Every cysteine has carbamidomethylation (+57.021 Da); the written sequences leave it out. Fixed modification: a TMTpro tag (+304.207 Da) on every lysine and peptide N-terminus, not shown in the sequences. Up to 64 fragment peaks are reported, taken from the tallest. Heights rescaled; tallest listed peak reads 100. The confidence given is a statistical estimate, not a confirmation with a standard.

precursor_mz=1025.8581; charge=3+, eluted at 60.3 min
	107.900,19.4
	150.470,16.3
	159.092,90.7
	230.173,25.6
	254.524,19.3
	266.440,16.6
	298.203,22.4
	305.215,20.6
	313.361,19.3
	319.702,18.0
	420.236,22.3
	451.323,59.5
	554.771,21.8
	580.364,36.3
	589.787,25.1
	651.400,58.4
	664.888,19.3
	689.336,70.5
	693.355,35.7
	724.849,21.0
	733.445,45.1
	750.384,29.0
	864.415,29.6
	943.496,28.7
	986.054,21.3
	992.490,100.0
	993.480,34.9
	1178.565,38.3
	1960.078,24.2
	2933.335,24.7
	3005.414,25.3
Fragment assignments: 451.323 (y1); 580.364 (y2); 651.400 (y3); 943.496 (y5); 420.236 (b1); 693.355 (b3); 750.384 (b4); 864.415 (b5); 992.490 (b6); 1178.565 (b7); 159.092 (W immonium); 305.215 (tag ion)
Peptide call: DSWGNQWQAAWVTALNYEAEK (0.99)
Mods: only the fixed ones
Precursor mass error: +4.6 ppm
Cleavages seen: 10 of 20
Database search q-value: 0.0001
Observed mass: 3074.552 Da
Order taken from the database: S2-W3, Q8-N16, Y17-E18

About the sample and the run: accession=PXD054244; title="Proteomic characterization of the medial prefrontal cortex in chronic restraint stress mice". Source species: Mus musculus. Proteins were digested with trypsin. Instrument for these spectra: Orbitrap Fusion Lumos.